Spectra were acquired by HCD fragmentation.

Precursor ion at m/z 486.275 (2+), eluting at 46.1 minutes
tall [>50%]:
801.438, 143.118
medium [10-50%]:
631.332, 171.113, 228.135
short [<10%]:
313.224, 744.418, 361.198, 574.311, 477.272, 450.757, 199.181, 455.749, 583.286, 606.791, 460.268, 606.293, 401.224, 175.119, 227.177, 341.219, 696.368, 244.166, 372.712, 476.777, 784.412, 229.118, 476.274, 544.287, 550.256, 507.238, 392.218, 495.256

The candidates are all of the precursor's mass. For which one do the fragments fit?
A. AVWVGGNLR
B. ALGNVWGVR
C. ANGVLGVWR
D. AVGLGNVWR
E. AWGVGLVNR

Answer: D

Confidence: 0.99
Matched peaks: 143.118 (a2); 171.113 (b2); 175.119 (y1); 228.135 (b3); 313.224 (a4); 341.219 (b4); 361.198 (y2); 372.712 (y6(2+)); 401.224 (y7(2+)); 450.757 (y8(2+)); 460.268 (y3); 477.272 (precursor-H2O(2+)); 495.256 (b6-NH3); 574.311 (y4); 631.332 (y5); 744.418 (y6); 784.412 (y7-NH3); 801.438 (y7)